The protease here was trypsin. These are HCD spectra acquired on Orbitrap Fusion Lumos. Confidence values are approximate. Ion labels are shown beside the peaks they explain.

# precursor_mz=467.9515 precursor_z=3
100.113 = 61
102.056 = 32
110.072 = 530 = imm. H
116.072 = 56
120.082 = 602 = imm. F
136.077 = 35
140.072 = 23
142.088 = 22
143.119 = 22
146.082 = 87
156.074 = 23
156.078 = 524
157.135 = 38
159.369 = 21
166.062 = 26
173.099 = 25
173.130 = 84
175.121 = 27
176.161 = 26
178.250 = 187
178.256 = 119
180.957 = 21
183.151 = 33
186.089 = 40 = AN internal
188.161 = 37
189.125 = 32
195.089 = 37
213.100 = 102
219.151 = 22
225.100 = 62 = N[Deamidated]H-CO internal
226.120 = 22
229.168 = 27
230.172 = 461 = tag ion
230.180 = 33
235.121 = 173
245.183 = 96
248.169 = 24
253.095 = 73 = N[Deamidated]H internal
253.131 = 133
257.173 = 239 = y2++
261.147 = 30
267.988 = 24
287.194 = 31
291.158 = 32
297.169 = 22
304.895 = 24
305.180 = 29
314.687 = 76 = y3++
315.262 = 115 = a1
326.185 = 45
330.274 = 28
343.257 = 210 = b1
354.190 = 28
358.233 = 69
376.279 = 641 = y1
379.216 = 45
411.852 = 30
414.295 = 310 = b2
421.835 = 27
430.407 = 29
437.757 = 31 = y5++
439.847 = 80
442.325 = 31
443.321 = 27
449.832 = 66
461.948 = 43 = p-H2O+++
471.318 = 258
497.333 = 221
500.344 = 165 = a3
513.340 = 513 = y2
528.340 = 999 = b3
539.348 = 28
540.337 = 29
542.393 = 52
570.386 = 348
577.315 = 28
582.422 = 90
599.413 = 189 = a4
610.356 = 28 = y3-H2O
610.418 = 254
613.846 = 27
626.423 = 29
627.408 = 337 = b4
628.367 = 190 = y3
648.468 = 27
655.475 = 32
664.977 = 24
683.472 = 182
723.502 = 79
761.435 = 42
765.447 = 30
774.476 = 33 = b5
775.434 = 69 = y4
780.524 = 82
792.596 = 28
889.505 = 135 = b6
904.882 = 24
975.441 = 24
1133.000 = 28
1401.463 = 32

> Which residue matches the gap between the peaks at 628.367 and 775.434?
The spacing of 147.067 matches phenylalanine (F), whose residue mass is 147.068.

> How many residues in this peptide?
A total of 8 residues.

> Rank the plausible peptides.
1. [TMT6plex]-IANVFN[Deamidated]HK[TMT6plex] (confidence 0.99)

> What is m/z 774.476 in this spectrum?
The peak at m/z 774.476 belongs to b5, i.e. the first 5 residues (IANVF), charge 1+.

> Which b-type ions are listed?
b1, b2, b3, b4, b5 and b6.